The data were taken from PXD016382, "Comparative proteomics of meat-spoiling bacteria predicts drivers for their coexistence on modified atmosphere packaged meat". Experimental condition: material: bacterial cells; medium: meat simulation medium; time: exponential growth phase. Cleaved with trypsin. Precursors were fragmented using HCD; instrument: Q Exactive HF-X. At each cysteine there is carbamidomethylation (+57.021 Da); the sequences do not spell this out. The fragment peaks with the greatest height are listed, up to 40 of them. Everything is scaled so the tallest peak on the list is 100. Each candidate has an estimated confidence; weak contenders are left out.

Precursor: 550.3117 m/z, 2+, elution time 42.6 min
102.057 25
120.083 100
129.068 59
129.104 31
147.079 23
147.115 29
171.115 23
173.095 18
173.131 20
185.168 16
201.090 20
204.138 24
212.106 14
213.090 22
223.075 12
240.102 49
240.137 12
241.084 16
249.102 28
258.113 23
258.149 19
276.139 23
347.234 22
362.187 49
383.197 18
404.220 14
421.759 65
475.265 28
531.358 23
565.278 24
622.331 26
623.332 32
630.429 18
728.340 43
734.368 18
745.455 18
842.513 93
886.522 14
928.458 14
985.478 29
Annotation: 147.115 = y1 +K | 347.234 = y3 +SI | 531.358 = y5 +AI | 630.429 = y6 +V | 745.455 = y7 +D | 842.513 = y8 +P | 421.759 = y8²⁺ | 258.113 = b2 +EQ | 129.104 = y1-H2O | 240.102 = b2-H2O | 241.084 = b2-NH3 | 102.057 = a1 | 383.197 = internal PDVA
Best candidate: EQPDVAISIK
Certainty: near certain, 99%
Elemental formula: C48H82N12O17
Error: +15.2 ppm
Intensity explained: 37%
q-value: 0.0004
Protein: Peptidyl-tRNA hydrolase (pth, A0A1D2L0H7)
Residues: 153-162
Precursor neutral mass: 1098.609 Da
Order not fixed by the main ion series: E1-Q2, A6-I7, S8-I9
Probable second peptide in the scan: LGSLYSEAMK (2+), giving 171.115 = b2 | 258.149 = b3 | 728.340 = y6 | 928.458 = y8 | 985.478 = y9